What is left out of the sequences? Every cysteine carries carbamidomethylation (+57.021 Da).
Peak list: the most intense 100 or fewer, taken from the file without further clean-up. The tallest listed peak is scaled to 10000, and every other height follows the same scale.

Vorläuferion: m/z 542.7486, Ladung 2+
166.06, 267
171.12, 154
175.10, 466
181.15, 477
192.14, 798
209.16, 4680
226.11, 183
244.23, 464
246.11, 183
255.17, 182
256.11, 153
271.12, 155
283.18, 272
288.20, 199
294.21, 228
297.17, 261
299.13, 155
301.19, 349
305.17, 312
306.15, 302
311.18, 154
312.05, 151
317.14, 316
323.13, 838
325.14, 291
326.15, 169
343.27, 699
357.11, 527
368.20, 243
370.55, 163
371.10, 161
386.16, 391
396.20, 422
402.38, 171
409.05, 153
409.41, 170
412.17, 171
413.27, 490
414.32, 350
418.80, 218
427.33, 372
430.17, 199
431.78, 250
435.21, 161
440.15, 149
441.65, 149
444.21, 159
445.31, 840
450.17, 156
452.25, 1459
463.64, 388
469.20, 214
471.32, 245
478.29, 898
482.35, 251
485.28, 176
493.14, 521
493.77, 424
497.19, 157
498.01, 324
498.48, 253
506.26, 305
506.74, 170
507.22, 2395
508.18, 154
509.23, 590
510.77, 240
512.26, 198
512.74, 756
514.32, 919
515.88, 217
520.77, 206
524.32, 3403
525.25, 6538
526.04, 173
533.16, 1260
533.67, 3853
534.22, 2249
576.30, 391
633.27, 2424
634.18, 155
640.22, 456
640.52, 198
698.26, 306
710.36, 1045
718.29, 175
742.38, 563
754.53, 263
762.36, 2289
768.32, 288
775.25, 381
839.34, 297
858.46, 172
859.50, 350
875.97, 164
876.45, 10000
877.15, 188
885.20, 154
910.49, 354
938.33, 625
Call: AHNEGMQAAR (confidence 99%)
Modifications: none; Theoretical neutral mass: 1083.4880 Da; Matched intensity: 48%; Cleavages seen: 9 of 9; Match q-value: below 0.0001
Assigned peaks:
ion	m/z
y1	175.10
a2	181.15
b2	209.16
b3-H2O	305.17
b3	323.13
y4-H2O	427.33
y4	445.31
b4	452.25
y9^2	507.22
b5	509.23
p-H2O^2	533.67
y5	576.30
y6	633.27
y6+i	634.18
b6	640.22
y7	762.36
b7	768.32
b8	839.34
y8-NH3	859.50
y8	876.45
b9	910.49

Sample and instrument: organism=Prymnesium parvum. Conditions of this sample: strain: 12B1; material: lyophilized cell pellet; extract: tryptic peptides (urea/SDS lysate). For digestion, trypsin was used. Instrument used: Orbitrap Fusion. Fragmentation used: CID. MS2 resolution: low (0.5 m/z tolerance).